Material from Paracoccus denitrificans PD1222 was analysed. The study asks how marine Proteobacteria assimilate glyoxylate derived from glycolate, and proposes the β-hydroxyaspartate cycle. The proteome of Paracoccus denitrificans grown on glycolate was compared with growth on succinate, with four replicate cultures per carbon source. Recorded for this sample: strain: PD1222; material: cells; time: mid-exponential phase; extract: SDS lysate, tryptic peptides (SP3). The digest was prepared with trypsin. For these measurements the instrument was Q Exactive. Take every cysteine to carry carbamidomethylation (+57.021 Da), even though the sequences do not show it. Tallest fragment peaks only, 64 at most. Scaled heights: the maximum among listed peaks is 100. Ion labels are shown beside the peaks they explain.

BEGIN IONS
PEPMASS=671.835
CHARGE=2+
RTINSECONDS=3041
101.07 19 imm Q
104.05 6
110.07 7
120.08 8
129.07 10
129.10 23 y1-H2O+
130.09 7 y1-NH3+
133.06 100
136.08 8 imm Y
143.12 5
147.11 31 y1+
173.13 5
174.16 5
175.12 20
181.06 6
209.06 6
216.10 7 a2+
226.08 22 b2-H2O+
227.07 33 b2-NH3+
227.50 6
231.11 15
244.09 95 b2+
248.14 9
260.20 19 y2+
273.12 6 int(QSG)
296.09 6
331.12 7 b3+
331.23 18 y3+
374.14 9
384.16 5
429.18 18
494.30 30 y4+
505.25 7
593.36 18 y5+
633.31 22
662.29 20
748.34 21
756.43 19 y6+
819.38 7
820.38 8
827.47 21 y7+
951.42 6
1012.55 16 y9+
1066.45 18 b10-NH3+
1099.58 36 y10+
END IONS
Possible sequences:
#1 DQSGQAYVYALK, 99%
Modified residues: none
Elemental formula: C60H91N15O20
Theoretical neutral mass: 1341.6565 Da
Matched intensity: 57%
Cleavages seen: 9 of 11
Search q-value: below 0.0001
Species: Paracoccus denitrificans
Observed mass: 1341.655 Da